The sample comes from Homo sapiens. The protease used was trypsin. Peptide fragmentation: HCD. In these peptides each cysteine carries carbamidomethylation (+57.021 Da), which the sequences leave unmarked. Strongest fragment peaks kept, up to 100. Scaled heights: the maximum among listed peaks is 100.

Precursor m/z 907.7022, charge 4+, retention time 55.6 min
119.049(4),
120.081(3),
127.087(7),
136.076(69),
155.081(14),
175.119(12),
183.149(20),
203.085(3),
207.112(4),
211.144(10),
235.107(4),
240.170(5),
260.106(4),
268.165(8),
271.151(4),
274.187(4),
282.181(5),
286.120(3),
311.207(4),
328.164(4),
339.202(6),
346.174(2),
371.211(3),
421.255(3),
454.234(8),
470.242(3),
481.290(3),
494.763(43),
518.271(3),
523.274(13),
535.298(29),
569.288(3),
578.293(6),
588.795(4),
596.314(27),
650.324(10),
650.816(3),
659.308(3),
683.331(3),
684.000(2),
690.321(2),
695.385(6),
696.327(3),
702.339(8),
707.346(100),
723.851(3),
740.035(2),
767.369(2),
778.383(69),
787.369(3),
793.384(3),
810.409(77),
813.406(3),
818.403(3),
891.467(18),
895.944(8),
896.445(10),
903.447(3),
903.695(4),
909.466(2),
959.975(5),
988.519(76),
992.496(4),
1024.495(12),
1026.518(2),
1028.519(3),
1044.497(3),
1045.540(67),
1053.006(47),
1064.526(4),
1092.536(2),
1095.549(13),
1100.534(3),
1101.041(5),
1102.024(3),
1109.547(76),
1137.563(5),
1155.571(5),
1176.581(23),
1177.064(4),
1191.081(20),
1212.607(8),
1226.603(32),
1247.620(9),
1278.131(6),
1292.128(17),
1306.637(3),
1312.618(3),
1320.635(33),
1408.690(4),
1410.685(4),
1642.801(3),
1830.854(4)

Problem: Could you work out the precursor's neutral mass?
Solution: Take the m/z, subtract 1.00728, multiply what remains by 4, and you get 3626.780 Da.

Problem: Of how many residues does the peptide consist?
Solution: A total of 32 residues.

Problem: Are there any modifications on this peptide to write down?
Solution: Modifications to report: none.

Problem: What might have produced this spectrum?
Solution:
- RNPIDVDPFTYQSTRQEGLYAMGPLAGDNFVR - high

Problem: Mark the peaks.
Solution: 175.12 y1 +R | 274.19 y2 +V | 421.26 y3 +F | 535.30 y4 +N | 650.32 y5 +D | 707.35 y6 +G | 778.38 y7 +A | 891.47 y8 +L | 988.52 y9 +P | 494.76 y9^2 | 1045.54 y10 +G | 523.27 y10^2 | 1176.58 y11 +M | 588.80 y11^2 | 1247.62 y12 +A | 1410.69 y13 +Y | 271.15 b2 +RN | 481.29 b4 +PI | 596.31 b5 +D | 695.39 b6 +V | 810.41 b7 +D | 454.23 b8^2 +P | 1155.57 b10 +FT | 578.29 b10^2 | 723.85 b12^2 +YQ | 767.37 b13^2 +S | 895.94 b15^2 +TR | 959.98 b16^2 +Q | 1024.50 b17^2 +E | 683.33 b17^3 | 1053.01 b18^2 +G | 702.34 b18^3 | 1109.55 b19^2 +L | 740.04 b19^3 | 1191.08 b20^2 +Y | 1226.60 b21^2 +A | 1292.13 b22^2 +M | 1320.64 b23^2 +G | 518.27 y4-NH3 | 690.32 y6-NH3 | 1028.52 y10-NH3 | 793.38 b7-NH3 | 1137.56 b10-H2O | 569.29 b10-H2O^2 | 650.82 b11-H2O^2 | 1044.50 b18-NH3^2 | 1100.53 b19-H2O^2 | 1101.04 b19-NH3^2 | 903.45 precursor-NH3^4 | 127.09 internal GP-CO | 155.08 internal GP | 183.15 internal PI-CO | 203.09 internal AM | 207.11 internal YA-CO | 211.14 internal PI | 235.11 internal YA | 260.11 internal AMG | 268.17 internal GPL | 282.18 internal PLA | 286.12 internal MGP | 328.16 internal PFT-H2O | 339.20 internal GPLA | 346.17 internal PFT | 120.08 Imm-F | 136.08 Imm-Y | 896.45 b15^2 iso1 | 903.70 precursor-NH3^4 iso1